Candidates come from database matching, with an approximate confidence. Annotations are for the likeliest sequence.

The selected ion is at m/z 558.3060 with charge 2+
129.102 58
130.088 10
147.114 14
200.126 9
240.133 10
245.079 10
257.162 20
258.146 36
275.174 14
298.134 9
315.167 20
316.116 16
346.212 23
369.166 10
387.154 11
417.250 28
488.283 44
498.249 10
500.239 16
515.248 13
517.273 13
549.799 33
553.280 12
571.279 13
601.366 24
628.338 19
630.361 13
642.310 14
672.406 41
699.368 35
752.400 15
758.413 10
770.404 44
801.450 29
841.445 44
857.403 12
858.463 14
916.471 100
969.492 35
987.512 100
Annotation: 129.102 y1-H2O | 130.088 y1-NH3 | 147.114 y1 | 245.079 int DE | 257.162 y2-H2O | 258.146 y2-NH3 | 275.174 y2 | 315.167 b3 | 316.116 int ADE | 346.212 y3 | 387.154 int ADEA | 417.250 y4 | 488.283 y5 | 515.248 b5 | 549.799 precursor-NH3++ | 601.366 y6 | 628.338 b6 | 672.406 y7 | 699.368 b7 | 752.400 b8-H2O | 770.404 b8 | 801.450 y8 | 841.445 b9 | 916.471 y9 | 969.492 b10 | 987.512 y10
Assignment: KADEALAAAQK
Conf.: secure, 99%
Intensity explained: 83%
Backbone bonds with an ion: 10 of 10
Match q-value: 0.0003
Order taken from the database: none

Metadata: Experimental condition: organism: marine sediment microbial community; material: marine sediment proteome. Protein digestion was performed with trypsin. Analysis was carried out on TripleTOF 5600.